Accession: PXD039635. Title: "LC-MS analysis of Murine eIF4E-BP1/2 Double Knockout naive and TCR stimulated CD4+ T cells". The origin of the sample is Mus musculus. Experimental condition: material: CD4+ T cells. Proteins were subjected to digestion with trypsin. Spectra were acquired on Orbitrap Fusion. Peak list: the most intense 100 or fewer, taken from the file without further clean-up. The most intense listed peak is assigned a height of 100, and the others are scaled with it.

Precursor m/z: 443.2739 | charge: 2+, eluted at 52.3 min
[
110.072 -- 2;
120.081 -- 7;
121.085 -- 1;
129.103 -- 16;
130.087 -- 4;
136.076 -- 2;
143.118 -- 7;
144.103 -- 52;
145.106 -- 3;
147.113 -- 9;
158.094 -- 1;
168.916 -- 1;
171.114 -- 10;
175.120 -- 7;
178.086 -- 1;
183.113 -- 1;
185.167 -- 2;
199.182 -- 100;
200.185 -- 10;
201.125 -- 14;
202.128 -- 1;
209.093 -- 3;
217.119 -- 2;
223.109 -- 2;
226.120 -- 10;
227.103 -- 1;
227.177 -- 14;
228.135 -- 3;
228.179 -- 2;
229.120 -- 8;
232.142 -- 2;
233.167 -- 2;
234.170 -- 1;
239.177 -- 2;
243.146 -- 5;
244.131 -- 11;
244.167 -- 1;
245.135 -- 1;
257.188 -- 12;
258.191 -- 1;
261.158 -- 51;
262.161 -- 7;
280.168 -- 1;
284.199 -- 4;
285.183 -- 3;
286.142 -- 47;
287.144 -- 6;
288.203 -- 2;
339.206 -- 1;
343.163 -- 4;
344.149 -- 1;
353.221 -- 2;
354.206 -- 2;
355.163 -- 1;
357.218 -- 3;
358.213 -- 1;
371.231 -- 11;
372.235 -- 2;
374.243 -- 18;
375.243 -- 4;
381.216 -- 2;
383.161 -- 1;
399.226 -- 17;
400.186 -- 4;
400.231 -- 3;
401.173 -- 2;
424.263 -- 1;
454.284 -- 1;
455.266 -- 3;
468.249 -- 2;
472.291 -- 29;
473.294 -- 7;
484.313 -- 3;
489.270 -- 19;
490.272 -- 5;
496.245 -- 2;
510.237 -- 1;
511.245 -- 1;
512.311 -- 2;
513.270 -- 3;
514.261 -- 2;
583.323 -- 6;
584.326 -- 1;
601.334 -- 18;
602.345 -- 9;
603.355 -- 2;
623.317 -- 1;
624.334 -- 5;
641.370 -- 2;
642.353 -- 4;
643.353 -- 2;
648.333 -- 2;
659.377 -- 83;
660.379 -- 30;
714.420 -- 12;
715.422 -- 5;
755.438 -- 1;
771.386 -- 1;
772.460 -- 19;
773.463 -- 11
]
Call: IIGIDINK
Probability correct: 0.99
Explained intensity: 67% | Bond coverage: 7 of 7 | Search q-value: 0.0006 | Measured neutral mass: 884.533 Da | Stretches of unproven order: none
Fragment matches: 129.103 y1-H2O, 130.087 y1-NH3, 143.118 internal IG-CO, 147.113 y1, 171.114 internal IG, 199.182 a2, 200.185 a2 iso1, 201.125 internal ID-CO, 202.128 internal ID-CO iso1, 227.177 b2, 228.135 internal IN, 228.179 b2 iso1, 229.120 internal ID, 243.146 y2-H2O, 244.131 y2-NH3, 245.135 y2-NH3 iso1, 261.158 y2, 262.161 y2 iso1, 284.199 b3, 286.142 internal GID, 287.144 internal GID iso1, 343.163 internal DIN, 357.218 y3-NH3, 374.243 y3, 375.243 y3 iso1, 399.226 internal IGID, 400.231 internal IGID iso1, 484.313 a5, 489.270 y4, 490.272 y4 iso1, 512.311 b5, 641.370 y6-H2O, 642.353 y6-NH3, 643.353 y6-NH3 iso1, 659.377 y6, 660.379 y6 iso1, 755.438 y7-NH3, 772.460 y7, 773.463 y7 iso1